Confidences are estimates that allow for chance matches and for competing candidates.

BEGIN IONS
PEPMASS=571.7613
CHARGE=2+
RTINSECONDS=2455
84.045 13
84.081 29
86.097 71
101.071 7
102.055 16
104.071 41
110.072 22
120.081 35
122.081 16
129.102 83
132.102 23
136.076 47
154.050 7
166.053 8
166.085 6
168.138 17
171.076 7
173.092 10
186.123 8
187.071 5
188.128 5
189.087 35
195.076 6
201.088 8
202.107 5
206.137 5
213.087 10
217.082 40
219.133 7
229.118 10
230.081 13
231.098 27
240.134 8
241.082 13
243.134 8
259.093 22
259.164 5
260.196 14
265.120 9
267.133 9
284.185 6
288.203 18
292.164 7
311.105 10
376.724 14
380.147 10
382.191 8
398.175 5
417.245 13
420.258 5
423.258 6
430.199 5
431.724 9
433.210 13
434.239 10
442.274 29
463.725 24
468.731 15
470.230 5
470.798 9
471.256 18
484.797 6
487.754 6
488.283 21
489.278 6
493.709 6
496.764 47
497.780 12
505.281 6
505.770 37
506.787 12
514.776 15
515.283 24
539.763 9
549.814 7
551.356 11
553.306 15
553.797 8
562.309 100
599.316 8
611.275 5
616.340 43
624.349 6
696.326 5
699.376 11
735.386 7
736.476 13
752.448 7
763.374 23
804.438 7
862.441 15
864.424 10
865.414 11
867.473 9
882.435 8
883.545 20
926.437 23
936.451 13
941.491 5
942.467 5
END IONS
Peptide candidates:
  SEYM(ox)QAERI 99%
Molecular formula: C47H75N13O18S
Theoretical neutral mass: 1141.5074 Da
Share of listed intensity explained: 32%
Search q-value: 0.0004
Protein match: Cell division cycle protein 27 homolog (CDC27, P30260)
Location: 513-521
Observed mass: 1141.508 Da
Residues whose order the peaks leave open: S1-E2
Peak labels:
| m/z | ion |
|---|---|
| 86.10 | imm. L/I |
| 136.08 | imm. Y |
| 616.34 | y(5) |
| 217.08 | b(2) |
| 189.09 | a(2) |
| 463.73 | y(7)^2 |
| 763.37 | y(6) |
| 132.10 | y(1) |
| 926.44 | y(7) |
| 488.28 | y(4) |
| 471.26 | y(4)-NH3 |
| 288.20 | y(2) |
| 102.06 | imm. E |
| 862.44 | y(7)-CH4SO |
| 84.05 | imm. E-H2O |
| 417.25 | y(3) |
| 699.38 | y(6)-CH4SO |
| 380.15 | b(3) |
| 539.76 | parent-CH4SO^2 |
| 431.72 | y(7)-CH4SO^2 |
| 382.19 | y(6)^2 |
| 599.32 | y(5)-NH3 |
| 101.07 | imm. Q |
Probably mixed in: EEFGKKYKL (2+), giving b(2) 259.09, y(2) 260.20, y(3) 423.26, y(4) 551.36, y(6) 736.48, b(7) 882.44, y(7) 883.55

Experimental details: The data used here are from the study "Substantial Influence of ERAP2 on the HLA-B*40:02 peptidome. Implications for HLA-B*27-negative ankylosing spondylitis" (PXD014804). The sample under study is from Homo sapiens. There was no protease digestion in this experiment. Fragmentation by HCD; spectra measured on Q Exactive.